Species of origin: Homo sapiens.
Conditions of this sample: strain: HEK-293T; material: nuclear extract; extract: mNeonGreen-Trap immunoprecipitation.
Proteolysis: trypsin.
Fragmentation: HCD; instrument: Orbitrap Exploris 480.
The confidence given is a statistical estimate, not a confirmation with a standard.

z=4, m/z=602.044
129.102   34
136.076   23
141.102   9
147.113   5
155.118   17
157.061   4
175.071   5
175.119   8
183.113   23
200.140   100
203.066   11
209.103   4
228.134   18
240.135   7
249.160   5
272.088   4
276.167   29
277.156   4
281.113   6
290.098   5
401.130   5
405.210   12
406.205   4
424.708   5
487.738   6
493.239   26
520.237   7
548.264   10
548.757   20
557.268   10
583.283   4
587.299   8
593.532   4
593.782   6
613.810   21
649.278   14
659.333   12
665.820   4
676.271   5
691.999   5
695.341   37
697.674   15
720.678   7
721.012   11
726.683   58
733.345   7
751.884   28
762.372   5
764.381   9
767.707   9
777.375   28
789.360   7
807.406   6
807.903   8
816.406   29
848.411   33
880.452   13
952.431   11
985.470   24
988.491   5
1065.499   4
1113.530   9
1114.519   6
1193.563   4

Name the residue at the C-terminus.
Arginine, written R.

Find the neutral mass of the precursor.
It is 2404.147 Da, since (m/z − 1.00728) × 4 gives that value.

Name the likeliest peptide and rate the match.
NLSDSEKELYIQHAKEDETR
Probability: 99%

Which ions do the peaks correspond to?
200.140 → a2
726.683 → y18 3+
695.341 → y11 2+
848.411 → y7
276.167 → y2
816.406 → y13 2+
751.884 → y12 2+
777.375 → y6
493.239 → y8 2+
985.470 → y8
136.076 → immonium Y
613.810 → y10 2+
548.757 → y9-NH3 2+
228.134 → b2
697.674 → y17 3+
649.278 → y5
880.452 → y14 2+
659.333 → y16 3+
405.210 → y3
203.066 → internal SD
557.268 → y9 2+
548.264 → y9-H2O 2+
1113.530 → y9
764.381 → y19 3+
807.903 → y13-H2O 2+ iso1
587.299 → y14 3+
175.119 → y1
520.237 → y4
807.406 → y13-H2O 2+
424.708 → y7 2+
290.098 → internal SDS
249.160 → internal LY-CO
175.071 → internal SD-CO
988.491 → y16 2+
277.156 → internal LY
1065.499 → b18 2+
209.103 → internal HA
272.088 → internal SDS-H2O

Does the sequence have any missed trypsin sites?
Count: 2. Location: after K7 and K15.

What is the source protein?
Transcription factor A, mitochondrial (TFAM, Q00059), residues 191 to 210.